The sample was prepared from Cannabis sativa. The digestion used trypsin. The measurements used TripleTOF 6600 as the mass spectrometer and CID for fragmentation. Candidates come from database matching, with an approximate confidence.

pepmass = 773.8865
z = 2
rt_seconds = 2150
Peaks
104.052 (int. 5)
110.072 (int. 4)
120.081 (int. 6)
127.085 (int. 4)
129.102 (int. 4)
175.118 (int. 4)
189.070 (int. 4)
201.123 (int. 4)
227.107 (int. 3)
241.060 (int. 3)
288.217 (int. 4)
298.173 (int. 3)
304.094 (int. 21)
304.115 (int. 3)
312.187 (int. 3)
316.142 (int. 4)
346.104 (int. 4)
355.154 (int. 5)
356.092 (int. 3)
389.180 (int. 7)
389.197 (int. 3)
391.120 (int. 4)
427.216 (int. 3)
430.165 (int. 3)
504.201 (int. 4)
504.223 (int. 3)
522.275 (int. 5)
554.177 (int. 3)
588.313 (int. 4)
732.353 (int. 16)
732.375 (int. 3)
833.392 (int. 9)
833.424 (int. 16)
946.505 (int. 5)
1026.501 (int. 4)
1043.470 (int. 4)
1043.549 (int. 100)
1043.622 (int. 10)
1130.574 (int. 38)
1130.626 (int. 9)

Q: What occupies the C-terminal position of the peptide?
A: It is arginine (R).

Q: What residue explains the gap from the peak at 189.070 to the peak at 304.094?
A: The observed gap, 115.024, agrees with the residue mass of aspartate (D), 115.027.

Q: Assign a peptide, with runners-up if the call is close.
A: MGDISPLTGSNGEIR
Probability: 0.99
Other candidates: none in contention

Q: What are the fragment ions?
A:
* 175.118 = y1+
* 588.313 = y5+
* 732.353 = y7+
* 833.424 = y8+
* 946.505 = y9+
* 1043.549 = y10+
* 522.275 = y10++
* 1130.574 = y11+
* 189.070 = b2+
* 304.094 = b3+
* 201.123 = int IS
* 104.052 = immonium M

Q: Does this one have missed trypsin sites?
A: No missed cleavages.

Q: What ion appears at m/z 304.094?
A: The peak at m/z 304.094 is assigned to b3+, which represents the first 3 residues (MGD), charge 1+.

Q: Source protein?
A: Peroxidase (A0A803NSN1), residues 294 to 308 (other genes whose proteins hold it: 1).

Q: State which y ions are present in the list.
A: y1, y5, y7, y8, y9, y10 and y11.